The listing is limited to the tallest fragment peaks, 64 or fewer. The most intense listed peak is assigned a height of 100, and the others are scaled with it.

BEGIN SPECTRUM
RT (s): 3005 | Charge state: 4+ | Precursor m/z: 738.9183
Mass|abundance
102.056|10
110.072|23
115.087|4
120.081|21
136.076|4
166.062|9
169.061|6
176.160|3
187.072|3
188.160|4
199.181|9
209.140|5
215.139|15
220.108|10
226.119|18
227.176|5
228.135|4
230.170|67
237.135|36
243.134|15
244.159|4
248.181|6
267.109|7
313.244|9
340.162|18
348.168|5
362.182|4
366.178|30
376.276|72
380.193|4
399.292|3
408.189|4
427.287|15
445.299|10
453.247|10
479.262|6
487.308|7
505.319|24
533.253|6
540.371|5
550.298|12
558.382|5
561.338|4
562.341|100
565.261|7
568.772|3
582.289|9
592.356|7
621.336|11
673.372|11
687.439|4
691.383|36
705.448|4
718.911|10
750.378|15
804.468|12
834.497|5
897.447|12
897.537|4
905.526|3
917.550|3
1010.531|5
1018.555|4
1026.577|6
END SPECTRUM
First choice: VHELAAEFISK[TMT6plex]PQNLEILEGEK[TMT6plex] (very strong)
Modified residues: a TMT 6/10/11-plex tag on K11 and a TMT 6/10/11-plex tag on K22
Chemical formula: C128[13C]8H220N30[15N]2O40
Monoisotopic mass: 2951.6374 Da
Error: +2.3 ppm
Share of listed intensity explained: 87%
Cleavages seen: 14 of 21
Protein's organism: Mus musculus
Observed mass: 2951.644 Da
Residues the ladder does not order: V1-H2, S10-E16
Annotated peaks: y1 at 376.276 | y2 at 505.319 | y3 at 562.341 | y4 at 691.383 | y5 at 804.468 | y6 at 917.550 | b2 at 237.135 | b3 at 366.178 | b4 at 479.262 | b5 at 550.298 | b6 at 621.336 | b7 at 750.378 | b8 at 897.447 | b9 at 1010.531 | b16 2+ at 1018.555 | y2-H2O at 487.308 | y2-H2O 2+ at 244.159 | y4-H2O at 673.372 | b3-H2O at 348.168 | b11-H2O 2+ at 718.911 | a2 at 209.140 | int(EG-H2O) at 169.061 | int(EG) at 187.072 | int(IL-CO) at 199.181 | int(EL-CO) at 215.139 | int(PQ) at 226.119 | int(IL) at 227.176 | int(NL) at 228.135 | int(EL) at 243.134 | int(HE) at 267.109 | int(PQN) at 340.162 | int(HEL-H2O) at 362.182 | int(HEL) at 380.193 | int(SK[TMT6plex]-H2O) at 427.287 | int(SK[TMT6plex]) at 445.299 | int(PQNL) at 453.247 | int(ISK[TMT6plex]-H2O) at 540.371 | int(ISK[TMT6plex]) at 558.382 | int(PQNLE) at 582.289 | int(FISK[TMT6plex]) at 705.448 | immonium E at 102.056 | immonium H at 110.072 | immonium F at 120.081 | tag ion at 230.170

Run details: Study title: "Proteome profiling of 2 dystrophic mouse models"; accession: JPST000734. Material from Mus musculus was analysed. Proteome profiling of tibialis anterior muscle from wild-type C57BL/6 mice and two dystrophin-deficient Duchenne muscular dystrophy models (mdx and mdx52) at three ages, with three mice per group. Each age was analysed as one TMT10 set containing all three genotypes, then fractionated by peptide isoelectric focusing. Peptides were produced with trypsin as the protease. MS2 spectra: HCD, acquired on Q Exactive.